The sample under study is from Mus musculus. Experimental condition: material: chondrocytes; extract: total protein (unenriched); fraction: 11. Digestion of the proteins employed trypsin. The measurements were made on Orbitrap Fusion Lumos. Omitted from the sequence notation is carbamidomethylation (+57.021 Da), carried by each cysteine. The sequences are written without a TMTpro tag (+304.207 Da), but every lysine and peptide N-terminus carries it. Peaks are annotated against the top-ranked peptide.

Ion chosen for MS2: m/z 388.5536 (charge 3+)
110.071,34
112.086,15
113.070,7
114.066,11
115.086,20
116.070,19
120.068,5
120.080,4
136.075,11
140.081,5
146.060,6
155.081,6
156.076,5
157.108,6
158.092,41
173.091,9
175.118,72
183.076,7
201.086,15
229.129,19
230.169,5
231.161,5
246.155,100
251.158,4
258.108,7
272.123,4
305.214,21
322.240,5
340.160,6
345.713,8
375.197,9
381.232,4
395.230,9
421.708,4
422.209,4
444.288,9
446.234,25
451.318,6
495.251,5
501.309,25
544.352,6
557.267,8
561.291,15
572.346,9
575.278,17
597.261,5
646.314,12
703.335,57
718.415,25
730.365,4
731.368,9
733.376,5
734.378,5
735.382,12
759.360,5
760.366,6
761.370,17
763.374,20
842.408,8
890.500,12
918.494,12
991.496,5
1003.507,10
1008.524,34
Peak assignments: 112.086 = immonium R-NH3 | 157.108 = y1-H2O | 158.092 = y1-NH3 | 173.091 = int AE-CO | 175.118 = y1 | 183.076 = int AE-H2O | 201.086 = int AE | 229.129 = y2-NH3 | 231.161 = b1²⁺ | 246.155 = y2 | 251.158 = b2-NH3²⁺ | 258.108 = int GAE | 272.123 = int AEA | 305.214 = tag ion | 375.197 = y3 | 395.230 = b5²⁺ | 446.234 = y4 | 501.309 = b2-NH3 | 557.267 = y5-H2O | 572.346 = b3-NH3 | 575.278 = y5 | 646.314 = y6 | 703.335 = y7 | 718.415 = b4 | 890.500 = a6 | 918.494 = b6
Putative peptide: RGAEAEAR (firm)
Precursor mass error: +0.9 ppm | Explained intensity: 60% | Cleavages seen: 7 of 7 | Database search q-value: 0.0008 | Source protein: U4/U6.U5 tri-snRNP-associated protein 1 (Sart1, Q9Z315) | Position in protein: 68-75 | Residues whose order the peaks leave open: none